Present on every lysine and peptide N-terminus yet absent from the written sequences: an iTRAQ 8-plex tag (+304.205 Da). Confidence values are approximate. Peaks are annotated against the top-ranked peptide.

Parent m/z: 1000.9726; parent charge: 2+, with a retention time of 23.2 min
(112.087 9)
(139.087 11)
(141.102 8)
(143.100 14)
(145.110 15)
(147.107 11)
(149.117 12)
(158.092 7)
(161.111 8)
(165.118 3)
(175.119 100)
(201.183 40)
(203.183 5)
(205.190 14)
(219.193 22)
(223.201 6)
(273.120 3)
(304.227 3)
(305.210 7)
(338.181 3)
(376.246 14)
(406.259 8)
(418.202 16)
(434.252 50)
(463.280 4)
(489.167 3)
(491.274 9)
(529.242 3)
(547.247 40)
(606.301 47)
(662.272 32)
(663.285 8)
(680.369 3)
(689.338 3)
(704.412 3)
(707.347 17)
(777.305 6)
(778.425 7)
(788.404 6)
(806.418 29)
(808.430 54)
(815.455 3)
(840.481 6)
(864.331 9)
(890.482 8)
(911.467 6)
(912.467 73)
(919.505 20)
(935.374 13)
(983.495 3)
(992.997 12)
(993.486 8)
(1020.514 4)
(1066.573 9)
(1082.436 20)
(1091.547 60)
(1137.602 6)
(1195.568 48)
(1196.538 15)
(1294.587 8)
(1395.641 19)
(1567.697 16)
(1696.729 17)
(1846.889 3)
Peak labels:
175.119  y1
418.202  y3
547.247  y4
662.272  y5
777.305  y6
864.331  y7
935.374  y8
1082.436  y9
1294.587  y11
1395.641  y12
1567.697  y14
434.252  b1
491.274  b2
606.301  b3
707.347  b4
806.418  b5
919.505  b6
1066.573  b7
1137.602  b8
158.092  y1-NH3
273.120  y2-NH3
529.242  y4-H2O
689.338  b4-H2O
788.404  b5-H2O
406.259  a1
463.280  a2
778.425  a5
112.087  Imm-R-NH3
305.210  tag ion
Proposed peptide: EGDTVIFASDDEQDR, 0.99
Monoisotopic mass: 1999.9277 Da
Precursor mass error: +1.4 ppm
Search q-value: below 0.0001
Stretches of unproven order: Q13-D14

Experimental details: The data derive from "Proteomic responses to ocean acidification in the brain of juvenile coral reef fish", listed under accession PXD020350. The material is from Acanthochromis polyacanthus. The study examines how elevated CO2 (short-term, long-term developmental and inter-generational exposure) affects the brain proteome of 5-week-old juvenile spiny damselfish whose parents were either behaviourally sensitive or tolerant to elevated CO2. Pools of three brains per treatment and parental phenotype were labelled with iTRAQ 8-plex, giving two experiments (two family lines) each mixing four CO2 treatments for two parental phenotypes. Sample details: material: whole brain; time: juvenile, 5 weeks old; extract: protein, tryptic peptides, SCX fractionated; mixed channels: control and elevated CO2 (short-term, long-term, inter-generational) for sensitive and tolerant parental phenotypes. Peptides were generated by digestion with trypsin. Instrument used: Q Exactive HF.